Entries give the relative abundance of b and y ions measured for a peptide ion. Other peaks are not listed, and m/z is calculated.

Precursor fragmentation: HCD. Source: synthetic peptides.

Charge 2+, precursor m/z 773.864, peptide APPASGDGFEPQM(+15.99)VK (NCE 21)
	147.113: 11% [y1]
	169.097: 100% [b2]
	266.150: 11% [b3]
	337.187: 33% [b4]
	424.219: 22% [b5]
	596.267: 33% [b7]
	618.328: 44% [y5]
	689.819: 22% [y13²⁺]
	738.345: 11% [y14²⁺]
	747.371: 11% [y6]
	929.400: 22% [b10]
	951.460: 22% [y8]
	1123.509: 11% [y10]
	1378.631: 22% [y13]

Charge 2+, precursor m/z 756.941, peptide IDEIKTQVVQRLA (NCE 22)
	578.364: 17% [y10²⁺]
	642.885: 33% [y11²⁺]
	655.875: 17% [b11²⁺]
	712.417: 100% [b12²⁺]
	914.542: 33% [y8]

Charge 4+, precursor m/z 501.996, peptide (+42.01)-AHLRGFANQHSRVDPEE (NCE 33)
	148.060: 44% [y1]
	251.114: 15% [b2]
	260.653: 5% [b4²⁺]
	277.103: 2% [y2]
	362.698: 9% [b6²⁺]
	364.198: 3% [b3]
	374.156: 13% [y3]
	398.217: 11% [b7²⁺]
	455.238: 18% [b8²⁺]
	473.245: 8% [b12³⁺]
	506.268: 5% [b13³⁺]
	519.267: 15% [b9²⁺]
	544.610: 100% [b14³⁺]
	576.961: 7% [b15³⁺]
	587.797: 2% [b10²⁺]
	619.975: 6% [b16³⁺]
	709.363: 2% [b12²⁺]
	724.389: 5% [b6]
	758.898: 2% [b13²⁺]
	795.426: 7% [b7]
	816.411: 26% [b14²⁺]
	821.390: 3% [y14²⁺]
	831.384: 6% [y7]
	909.469: 14% [b8]
	1037.528: 4% [b9]

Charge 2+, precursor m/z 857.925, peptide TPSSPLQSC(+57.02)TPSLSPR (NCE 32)
	175.119: 10% [y1]
	199.108: 21% [b2]
	272.172: 18% [y2]
	286.140: 23% [b3]
	359.204: 19% [y3]
	373.172: 39% [b4]
	472.288: 3% [y4]
	559.320: 5% [y5]
	583.309: 7% [b6]
	656.373: 48% [y6]
	671.843: 45% [y12²⁺]
	711.367: 5% [b7]
	715.359: 9% [y13²⁺]
	757.420: 15% [y7]
	758.875: 3% [y14²⁺]
	798.399: 4% [b8]
	807.401: 46% [y15²⁺]
	917.451: 25% [y8]
	1004.483: 73% [y9]
	1059.478: 3% [b10]
	1132.542: 44% [y10]
	1245.626: 15% [y11]
	1342.678: 100% [y12]
	1429.710: 11% [y13]
	1516.742: 19% [y14]

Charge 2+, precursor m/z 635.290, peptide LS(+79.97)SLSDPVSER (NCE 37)
	175.119: 11% [y1]
	281.090: 2% [b2]
	294.161: 1% [y5²⁺]
	304.162: 2% [y2]
	391.194: 5% [y3]
	490.262: 2% [y4]
	587.315: 100% [y5]
	702.342: 7% [y6]
	789.374: 23% [y7]
	902.458: 5% [y8]
	989.490: 5% [y9]

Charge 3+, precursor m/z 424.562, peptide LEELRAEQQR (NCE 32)
	175.119: 10% [y1]
	243.134: 6% [b2]
	303.178: 2% [y2]
	394.212: 3% [y6²⁺]
	431.236: 8% [y3]
	450.754: 40% [y7²⁺]
	515.275: 60% [y8²⁺]
	549.283: 6% [b9²⁺]
	560.279: 6% [y4]
	579.797: 100% [y9²⁺]
	631.316: 18% [y5]

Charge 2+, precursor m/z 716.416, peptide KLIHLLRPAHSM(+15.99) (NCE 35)
	166.053: 100% [y1]
	242.186: 17% [b2]
	253.085: 27% [y2]
	355.270: 34% [b3]
	390.144: 16% [y3]
	492.329: 27% [b4]
	539.285: 36% [y9²⁺]
	558.234: 21% [y5]
	590.377: 19% [b10²⁺]
	595.827: 17% [y10²⁺]
	605.413: 18% [b5]
	633.893: 6% [b11²⁺]
	714.335: 14% [y6]
	718.497: 6% [b6]
	827.419: 31% [y7]
	874.599: 16% [b7]
	940.503: 32% [y8]
	1077.562: 25% [y9]
	1190.646: 4% [y10]

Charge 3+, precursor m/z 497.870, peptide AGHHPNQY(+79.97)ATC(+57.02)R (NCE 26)
	129.066: 2% [b2]
	175.119: 5% [y1]
	266.125: 12% [b3]
	307.643: 13% [b6²⁺]
	335.150: 7% [y2]
	371.673: 28% [b7²⁺]
	403.184: 37% [b4]
	436.197: 24% [y3]
	439.665: 15% [y6²⁺]
	493.187: 47% [b8²⁺]
	496.686: 5% [y7²⁺]
	507.234: 45% [y4]
	528.706: 10% [b9²⁺]
	545.213: 100% [y8²⁺]
	613.742: 11% [y9²⁺]
	614.279: 12% [b6]
	682.272: 9% [y10²⁺]
	710.782: 11% [y11²⁺]
	742.338: 5% [b7]
	750.264: 31% [y5]
	878.323: 6% [y6]
	992.366: 2% [y7]
	1089.418: 4% [y8]